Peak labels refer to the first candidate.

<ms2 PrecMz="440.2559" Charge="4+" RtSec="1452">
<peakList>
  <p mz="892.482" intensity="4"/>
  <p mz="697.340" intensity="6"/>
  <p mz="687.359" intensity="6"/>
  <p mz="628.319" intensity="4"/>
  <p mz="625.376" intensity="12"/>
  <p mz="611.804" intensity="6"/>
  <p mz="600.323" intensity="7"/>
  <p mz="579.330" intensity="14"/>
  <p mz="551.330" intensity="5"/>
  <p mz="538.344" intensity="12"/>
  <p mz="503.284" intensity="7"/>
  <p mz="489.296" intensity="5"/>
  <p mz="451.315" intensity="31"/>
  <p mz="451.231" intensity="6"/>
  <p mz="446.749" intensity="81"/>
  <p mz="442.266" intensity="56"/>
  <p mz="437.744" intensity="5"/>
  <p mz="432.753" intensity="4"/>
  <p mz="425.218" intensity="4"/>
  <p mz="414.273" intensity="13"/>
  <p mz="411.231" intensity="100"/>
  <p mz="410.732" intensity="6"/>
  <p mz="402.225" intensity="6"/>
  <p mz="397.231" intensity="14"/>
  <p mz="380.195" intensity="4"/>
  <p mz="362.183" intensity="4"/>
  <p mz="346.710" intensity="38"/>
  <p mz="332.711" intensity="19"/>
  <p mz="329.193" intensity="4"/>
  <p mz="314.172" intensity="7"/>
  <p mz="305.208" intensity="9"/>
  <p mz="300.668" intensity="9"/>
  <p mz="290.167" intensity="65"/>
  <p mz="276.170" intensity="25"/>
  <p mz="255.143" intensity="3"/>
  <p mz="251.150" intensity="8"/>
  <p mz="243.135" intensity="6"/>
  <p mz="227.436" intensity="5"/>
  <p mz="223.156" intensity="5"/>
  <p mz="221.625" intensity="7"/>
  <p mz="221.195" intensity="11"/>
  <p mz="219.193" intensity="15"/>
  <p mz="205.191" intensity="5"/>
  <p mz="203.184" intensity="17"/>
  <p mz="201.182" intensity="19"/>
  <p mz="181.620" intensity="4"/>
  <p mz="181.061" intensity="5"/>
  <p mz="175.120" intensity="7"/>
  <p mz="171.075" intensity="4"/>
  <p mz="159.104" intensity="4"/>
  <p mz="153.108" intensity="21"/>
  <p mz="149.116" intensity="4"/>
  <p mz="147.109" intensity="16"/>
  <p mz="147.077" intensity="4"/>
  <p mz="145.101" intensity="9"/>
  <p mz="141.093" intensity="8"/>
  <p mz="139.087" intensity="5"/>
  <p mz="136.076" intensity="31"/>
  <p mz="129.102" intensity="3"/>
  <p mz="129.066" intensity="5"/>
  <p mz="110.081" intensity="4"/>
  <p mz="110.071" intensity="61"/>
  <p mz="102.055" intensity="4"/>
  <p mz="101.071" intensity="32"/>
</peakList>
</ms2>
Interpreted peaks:
  451.315 y1 +K[+304.2054]
  538.344 y2 +S
  625.376 y3 +S
  442.266 b1 +[+304.2054]-H
  579.330 b2 +H
  290.167 b2++
  346.710 b3++ +L
  411.231 b4++ +E
  892.482 b5 +A
  446.749 b5++
  503.284 b6++ +L
  402.225 b4-H2O++
  437.744 b5-H2O++
  414.273 a1
  551.330 a2
  223.156 int(HL-CO)
  251.150 int(HL)
  101.071 imm Q
  102.055 imm E
  110.071 imm H
  305.208 intact tag
Leading candidate: [+304.2054]-HHLEALQSSK[+304.2054], probability 99%
Modified residues: an iTRAQ 8-plex tag on the N-terminus and an iTRAQ 8-plex tag on K10
Formula: C63[13C]14H128N22[15N]2O22
Monoisotopic mass: 1757.0045 Da
Error: -5.7 ppm
Explained intensity: 61%
Bond coverage: 9 of 9
Order not shown by the fragments: none

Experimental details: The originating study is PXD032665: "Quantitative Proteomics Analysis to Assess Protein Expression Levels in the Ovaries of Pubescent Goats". Organism of origin: Capra hircus. Ovarian proteins extracted, trypsin digested, iTRAQ labelled and pooled; Easy-nLC 1200 C18 nano-LC (60 min gradient) coupled to Orbitrap Exploris 480, nano-ESI positive, data-dependent acquisition with HCD. The sample: strain: Anhui white goat; material: ovary; itraq mix: prepubertal and pubertal ovaries. The protease used was trypsin.